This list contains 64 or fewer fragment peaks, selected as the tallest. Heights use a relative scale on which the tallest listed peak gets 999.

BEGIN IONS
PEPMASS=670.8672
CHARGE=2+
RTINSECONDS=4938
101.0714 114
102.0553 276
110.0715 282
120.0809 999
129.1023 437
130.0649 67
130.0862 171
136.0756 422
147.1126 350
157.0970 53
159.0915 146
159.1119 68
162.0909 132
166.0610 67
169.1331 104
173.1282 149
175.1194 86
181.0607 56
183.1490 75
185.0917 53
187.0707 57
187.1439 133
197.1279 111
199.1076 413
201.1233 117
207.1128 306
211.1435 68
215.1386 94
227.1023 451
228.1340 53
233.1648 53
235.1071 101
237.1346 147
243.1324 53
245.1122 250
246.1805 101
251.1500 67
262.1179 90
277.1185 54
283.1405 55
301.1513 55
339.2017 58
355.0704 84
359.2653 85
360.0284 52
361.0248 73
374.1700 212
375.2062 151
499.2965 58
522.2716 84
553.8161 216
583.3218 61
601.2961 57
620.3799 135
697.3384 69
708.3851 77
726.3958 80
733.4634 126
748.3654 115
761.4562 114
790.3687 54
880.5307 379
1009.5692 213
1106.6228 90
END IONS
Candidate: FSPEFINFLVK
Chance of being right: 0.99
Error: +1.7 ppm
Bond coverage: 8 of 10
From protein: GH27120p (Pef, Q7K2L7)
Protein positions: 133-143
Organism: Drosophila melanogaster
Neutral mass: 1339.720 Da
Fragment ions:
147.11 y1
246.18 y2
359.27 y3
620.38 y5
733.46 y6
880.53 y7
1009.57 y8
1106.62 y9
553.82 y9(2+)
235.11 b2
129.10 y1-H2O
130.09 y1-NH3
207.11 a2
374.17 internal-PEF
522.27 internal-FINF
601.30 internal-PEFIN
748.37 internal-PEFINF
102.06 immonium E
120.08 immonium F

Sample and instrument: This sample is of Drosophila melanogaster origin. enzyme=trypsin. Run on Q Exactive, fragmented with HCD.